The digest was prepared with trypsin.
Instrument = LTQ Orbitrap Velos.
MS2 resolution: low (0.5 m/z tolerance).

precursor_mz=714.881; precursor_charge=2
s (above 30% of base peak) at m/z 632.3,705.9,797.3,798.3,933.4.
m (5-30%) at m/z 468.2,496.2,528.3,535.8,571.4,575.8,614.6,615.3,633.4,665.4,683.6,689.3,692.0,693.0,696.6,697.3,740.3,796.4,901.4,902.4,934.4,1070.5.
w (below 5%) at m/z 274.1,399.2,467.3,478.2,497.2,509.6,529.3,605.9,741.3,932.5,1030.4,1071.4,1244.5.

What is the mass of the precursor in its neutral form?
1427.747 Da = 2 × (m/z − 1.00728).

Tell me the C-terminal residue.
Arginine (R).

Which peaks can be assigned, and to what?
{"399.2": "y3", "528.3": "y4", "740.3": "y6", "797.3": "y7", "933.4": "y8", "467.3": "y8^2+", "1070.5": "y9", "535.8": "y9^2+", "571.4": "y10^2+", "665.4": "y12^2+", "496.2": "b5", "632.3": "b6", "689.3": "b7", "901.4": "b9", "1030.4": "b10", "1244.5": "b12", "605.9": "y11-H2O^2+", "478.2": "b5-H2O", "615.3": "b6-NH3", "468.2": "a5", "705.9": "p-H2O^2+", "497.2": "b5 13C", "529.3": "y4 13C", "633.4": "b6 13C", "741.3": "y6 13C", "798.3": "y7 13C", "902.4": "b9 13C", "934.4": "y8 13C", "1071.4": "y9 13C"}

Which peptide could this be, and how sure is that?
VTSAHK[Label:13C(6)15N(2)]GPDETLR[Label:13C(6)15N(4)]
Confidence in the match: 0.99
Other possibilities: -